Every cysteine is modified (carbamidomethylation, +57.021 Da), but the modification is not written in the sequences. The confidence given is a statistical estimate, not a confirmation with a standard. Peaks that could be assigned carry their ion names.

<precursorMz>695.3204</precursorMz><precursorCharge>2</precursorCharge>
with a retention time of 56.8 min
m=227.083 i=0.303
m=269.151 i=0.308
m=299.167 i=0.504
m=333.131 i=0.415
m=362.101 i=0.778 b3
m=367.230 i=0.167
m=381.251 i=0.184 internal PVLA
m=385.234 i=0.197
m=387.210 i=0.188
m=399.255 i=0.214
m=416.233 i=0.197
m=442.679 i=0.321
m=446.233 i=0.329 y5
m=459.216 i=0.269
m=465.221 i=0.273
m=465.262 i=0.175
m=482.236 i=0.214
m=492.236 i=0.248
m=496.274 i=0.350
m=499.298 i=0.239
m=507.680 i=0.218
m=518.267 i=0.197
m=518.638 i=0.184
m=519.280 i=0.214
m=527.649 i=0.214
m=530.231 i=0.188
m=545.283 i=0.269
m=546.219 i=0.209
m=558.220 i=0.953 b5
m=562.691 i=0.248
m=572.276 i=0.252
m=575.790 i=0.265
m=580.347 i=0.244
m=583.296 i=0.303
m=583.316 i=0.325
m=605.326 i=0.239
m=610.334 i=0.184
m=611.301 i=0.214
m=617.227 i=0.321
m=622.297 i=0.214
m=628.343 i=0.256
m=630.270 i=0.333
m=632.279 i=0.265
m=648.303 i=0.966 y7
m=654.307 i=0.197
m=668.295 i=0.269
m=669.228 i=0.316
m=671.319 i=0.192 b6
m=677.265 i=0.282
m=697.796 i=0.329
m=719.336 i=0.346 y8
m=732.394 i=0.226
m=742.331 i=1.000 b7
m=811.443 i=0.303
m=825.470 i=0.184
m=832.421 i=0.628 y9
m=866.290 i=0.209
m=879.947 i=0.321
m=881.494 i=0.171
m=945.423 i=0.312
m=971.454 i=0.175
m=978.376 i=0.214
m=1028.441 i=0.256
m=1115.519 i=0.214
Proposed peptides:
- DMDPVLAMALGAGE: possible

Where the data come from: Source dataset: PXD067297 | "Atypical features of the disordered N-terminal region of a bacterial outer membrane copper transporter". This one is from Caulobacter vibrioides NA1000. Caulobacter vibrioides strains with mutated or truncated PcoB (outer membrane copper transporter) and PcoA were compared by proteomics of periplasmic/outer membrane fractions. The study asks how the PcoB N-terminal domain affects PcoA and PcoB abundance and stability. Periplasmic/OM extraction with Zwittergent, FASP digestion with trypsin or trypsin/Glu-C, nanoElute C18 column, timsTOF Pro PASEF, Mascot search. Sample details: strain: NA1000; medium: PYE. The sample was digested using trypsin. Tandem mass spectra were obtained on timsTOF Pro.